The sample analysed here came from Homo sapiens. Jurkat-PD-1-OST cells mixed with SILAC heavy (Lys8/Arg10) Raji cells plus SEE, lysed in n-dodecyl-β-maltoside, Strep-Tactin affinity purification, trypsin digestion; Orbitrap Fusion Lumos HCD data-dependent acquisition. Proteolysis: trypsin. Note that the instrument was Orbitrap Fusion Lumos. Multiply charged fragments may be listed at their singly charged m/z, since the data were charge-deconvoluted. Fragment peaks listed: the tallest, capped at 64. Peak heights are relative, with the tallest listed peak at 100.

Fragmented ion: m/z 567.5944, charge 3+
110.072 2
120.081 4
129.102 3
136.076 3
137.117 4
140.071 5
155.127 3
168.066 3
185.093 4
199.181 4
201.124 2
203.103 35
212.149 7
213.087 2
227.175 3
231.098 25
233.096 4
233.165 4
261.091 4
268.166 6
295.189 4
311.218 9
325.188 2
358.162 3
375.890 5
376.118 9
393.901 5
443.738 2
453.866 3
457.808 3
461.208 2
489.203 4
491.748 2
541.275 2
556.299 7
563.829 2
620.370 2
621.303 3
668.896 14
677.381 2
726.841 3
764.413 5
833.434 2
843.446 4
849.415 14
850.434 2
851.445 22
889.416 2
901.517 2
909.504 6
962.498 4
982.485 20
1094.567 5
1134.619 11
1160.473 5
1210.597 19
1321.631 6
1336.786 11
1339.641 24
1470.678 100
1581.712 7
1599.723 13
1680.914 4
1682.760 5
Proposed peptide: TEMEDLMSSK(+8)DDVGK(+8) [0.99]
Formula: C55[13C]12H113N13[15N]4O29S2
Theoretical neutral mass: 1699.7616 Da
Error: -0.1 ppm
Matched intensity: 66%
Cleavages seen: 12 of 14
Protein: Myosin-9 (MYH9, P35579)
Residues: 1504-1518
Taxon: Homo sapiens
Stretches of unproven order: D5-L6
Peaks accounted for: 1470.678 (y13), 203.103 (a2), 231.098 (b2), 1339.641 (y12), 851.445 (y8), 982.485 (y9), 1210.597 (y11), 1599.723 (y14), 376.118 (internal-MED), 311.218 (y3), 1581.712 (y14-H2O), 212.149 (y2), 1321.631 (y12-H2O), 764.413 (y7), 137.117 (y1-H2O), 261.091 (internal-EM), 489.203 (internal-MEDL), 233.096 (internal-EM-CO), 155.127 (y1), 358.162 (internal-EDL), 726.841 (y13-H2O^2), 491.748 (y9^2), 833.434 (y8-H2O), 213.087 (b2-H2O), 677.381 (y6), 541.275 (y5)